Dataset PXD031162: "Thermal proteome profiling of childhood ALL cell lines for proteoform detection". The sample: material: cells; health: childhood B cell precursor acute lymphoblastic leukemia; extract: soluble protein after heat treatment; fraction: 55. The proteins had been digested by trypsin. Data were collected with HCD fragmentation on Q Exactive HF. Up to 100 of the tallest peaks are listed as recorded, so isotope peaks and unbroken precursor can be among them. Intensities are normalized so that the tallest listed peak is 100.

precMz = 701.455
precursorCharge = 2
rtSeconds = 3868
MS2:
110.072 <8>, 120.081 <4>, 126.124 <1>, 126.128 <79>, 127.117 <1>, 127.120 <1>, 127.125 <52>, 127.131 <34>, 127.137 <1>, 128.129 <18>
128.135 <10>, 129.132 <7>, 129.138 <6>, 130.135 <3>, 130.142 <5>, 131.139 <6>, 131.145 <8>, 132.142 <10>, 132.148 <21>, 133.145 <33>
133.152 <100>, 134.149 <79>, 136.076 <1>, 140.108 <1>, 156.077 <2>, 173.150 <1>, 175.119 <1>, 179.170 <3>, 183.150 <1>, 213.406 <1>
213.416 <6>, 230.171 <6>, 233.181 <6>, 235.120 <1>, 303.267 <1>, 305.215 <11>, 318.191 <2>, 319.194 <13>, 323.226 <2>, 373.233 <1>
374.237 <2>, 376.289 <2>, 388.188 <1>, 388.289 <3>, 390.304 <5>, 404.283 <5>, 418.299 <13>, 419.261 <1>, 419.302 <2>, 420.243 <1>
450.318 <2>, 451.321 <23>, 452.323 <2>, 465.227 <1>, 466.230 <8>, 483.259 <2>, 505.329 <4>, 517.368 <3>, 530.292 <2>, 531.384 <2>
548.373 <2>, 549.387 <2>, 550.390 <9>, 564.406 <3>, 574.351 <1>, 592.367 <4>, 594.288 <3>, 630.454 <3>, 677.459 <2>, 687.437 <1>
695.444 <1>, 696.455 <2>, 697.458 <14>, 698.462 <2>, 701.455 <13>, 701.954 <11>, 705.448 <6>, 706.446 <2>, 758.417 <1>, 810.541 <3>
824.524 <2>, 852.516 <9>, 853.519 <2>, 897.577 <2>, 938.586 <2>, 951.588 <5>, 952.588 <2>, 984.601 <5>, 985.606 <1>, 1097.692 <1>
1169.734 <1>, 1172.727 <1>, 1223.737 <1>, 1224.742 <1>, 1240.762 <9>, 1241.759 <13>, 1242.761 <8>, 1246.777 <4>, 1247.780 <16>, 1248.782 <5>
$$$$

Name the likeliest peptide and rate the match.
[TMTpro]-LSSLFVK[TMTpro]
ID confidence: confident

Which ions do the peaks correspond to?
120.081 = immonium F, 126.124 = reporter ion, 126.128 = reporter ion, 127.120 = reporter ion, 127.125 = reporter ion, 127.131 = reporter ion, 127.137 = reporter ion, 128.129 = reporter ion, 128.135 = reporter ion, 129.132 = reporter ion, 129.138 = reporter ion, 130.135 = reporter ion, 130.142 = reporter ion, 131.139 = reporter ion, 131.145 = reporter ion, 132.142 = reporter ion, 132.148 = reporter ion, 133.145 = reporter ion, 133.152 = reporter ion, 134.149 = reporter ion, 305.215 = tag ion, 390.304 = a1+, 418.299 = b1+, 419.302 = b1+ isotope, 451.321 = y1+, 452.323 = y1+ isotope, 505.329 = b2+, 550.390 = y2+, 574.351 = b3-H2O+, 592.367 = b3+, 687.437 = b4-H2O+, 697.458 = y3+, 698.462 = y3+ isotope, 701.455 = p++, 701.954 = p++ isotope, 705.448 = b4+, 706.446 = b4+ isotope, 810.541 = y4+, 824.524 = a5+, 852.516 = b5+, 853.519 = b5+ isotope, 897.577 = y5+, 951.588 = b6+, 952.588 = b6+ isotope, 984.601 = y6+, 985.606 = y6+ isotope

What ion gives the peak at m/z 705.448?
The peak at m/z 705.448 is assigned to b4+, which represents the first 4 residues (LSSL), charge 1+.

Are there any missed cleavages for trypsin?
Zero missed sites.

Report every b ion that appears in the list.
b1, b2, b3, b4, b5 and b6.

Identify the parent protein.
Stalled ribosome sensor GCN1 (GCN1, Q92616), residues 2551 to 2557.